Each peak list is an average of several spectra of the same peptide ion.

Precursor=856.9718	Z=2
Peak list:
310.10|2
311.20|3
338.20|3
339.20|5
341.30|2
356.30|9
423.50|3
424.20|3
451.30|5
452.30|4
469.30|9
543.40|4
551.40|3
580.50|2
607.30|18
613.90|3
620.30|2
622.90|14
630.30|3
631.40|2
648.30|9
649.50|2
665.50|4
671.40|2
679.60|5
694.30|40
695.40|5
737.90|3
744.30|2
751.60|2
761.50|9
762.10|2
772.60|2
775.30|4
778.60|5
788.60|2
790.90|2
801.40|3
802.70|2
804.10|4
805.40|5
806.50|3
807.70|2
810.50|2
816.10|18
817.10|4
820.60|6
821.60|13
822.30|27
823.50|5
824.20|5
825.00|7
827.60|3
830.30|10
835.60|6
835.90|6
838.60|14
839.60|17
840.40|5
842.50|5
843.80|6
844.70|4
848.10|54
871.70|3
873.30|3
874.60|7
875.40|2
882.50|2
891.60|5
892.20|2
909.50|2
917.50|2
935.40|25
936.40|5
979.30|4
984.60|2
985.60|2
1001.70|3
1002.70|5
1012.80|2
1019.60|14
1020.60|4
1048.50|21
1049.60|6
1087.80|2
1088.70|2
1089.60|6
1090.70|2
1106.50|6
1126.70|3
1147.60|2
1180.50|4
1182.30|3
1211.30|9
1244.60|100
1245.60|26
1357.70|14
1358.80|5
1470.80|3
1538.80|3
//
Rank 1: QNILPVLLQSPM(ox)STR - near certain
Matched intensity: 63%
Protein: Probable importin c550.11 (SPCC550.11, O59809)
Residues: 89-103
Order not shown by the fragments: Q1-N2, P11-T14
Explained peaks:
* 338.20 = b3-H2O
* 339.20 = b3-NH3
* 356.30 = b3
* 451.30 = b4-H2O
* 469.30 = b4
* 607.30 = y5
* 622.90 = y11²⁺
* 648.30 = b6-NH3
* 665.50 = b6
* 694.30 = y6
* 695.40 = y6 isotope
* 761.50 = b7-NH3
* 778.60 = b7
* 805.40 = y7-NH3
* 822.30 = y7
* 848.10 = precursor-H2O²⁺
* 874.60 = b8-NH3
* 875.40 = b8-NH3 isotope
* 891.60 = b8
* 917.50 = y8-H2O
* 935.40 = y8
* 936.40 = y8 isotope
* 1019.60 = b9
* 1020.60 = b9 isotope
* 1048.50 = y9
* 1049.60 = y9 isotope
* 1088.70 = b10-H2O
* 1089.60 = b10-NH3
* 1090.70 = b10-NH3 isotope
* 1147.60 = y10
* 1244.60 = y11
* 1245.60 = y11 isotope
* 1357.70 = y12
* 1358.80 = y12 isotope
* 1470.80 = y13
* 1538.80 = b14

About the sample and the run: This one is from Schizosaccharomyces pombe. These are CID spectra. Fragment tolerance: 0.5 m/z.